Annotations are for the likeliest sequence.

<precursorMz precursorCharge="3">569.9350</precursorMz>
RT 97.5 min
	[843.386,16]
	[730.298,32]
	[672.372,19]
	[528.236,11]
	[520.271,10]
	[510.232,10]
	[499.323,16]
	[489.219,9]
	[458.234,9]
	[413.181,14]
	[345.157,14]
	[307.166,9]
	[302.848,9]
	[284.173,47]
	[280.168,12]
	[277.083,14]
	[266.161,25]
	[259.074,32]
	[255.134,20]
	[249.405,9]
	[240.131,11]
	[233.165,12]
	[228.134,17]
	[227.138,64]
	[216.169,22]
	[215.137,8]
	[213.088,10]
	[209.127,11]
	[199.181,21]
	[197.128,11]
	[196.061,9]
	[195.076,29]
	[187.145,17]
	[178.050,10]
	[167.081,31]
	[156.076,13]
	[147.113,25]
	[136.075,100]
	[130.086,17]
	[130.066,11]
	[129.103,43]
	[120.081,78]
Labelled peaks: 147.113 is y1 +K; 284.173 is y2 +H; 528.236 is y4 +ED; 730.298 is y6 +SD; 843.386 is y7 +L; 277.083 is b2 +EM(+15.99); 129.103 is y1-H2O; 130.086 is y1-NH3; 266.161 is y2-H2O; 510.232 is y4-H2O; 213.088 is b2-CH4SO; 259.074 is b2-H2O; 120.081 is imm F
Matches:
1. EM(+15.99)LNFTLLSDEDHK (prob. 90%)
Modified residues: oxidation on M2
Chemical formula: C73H114N18O27S
Theoretical neutral mass: 1706.7822 Da
Mass error: +0.6 ppm
Share of listed intensity explained: 40%
Cleavages seen: 6 of 13
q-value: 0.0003
From protein: thioredoxin-dependent peroxiredoxin (bcp, B4EY80)
Residues: 85-98
Species: Proteus mirabilis
Precursor neutral mass: 1706.783 Da

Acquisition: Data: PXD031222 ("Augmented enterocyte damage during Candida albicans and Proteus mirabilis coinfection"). Organisms in this study: Candida albicans and Proteus mirabilis HI4320. Sample details: strain: HI4320; medium: KBM cell culture medium; treatment: none (unconditioned medium); time: 5 h. Digestion was done with trypsin. Measurements were performed with Q Exactive HF as the instrument.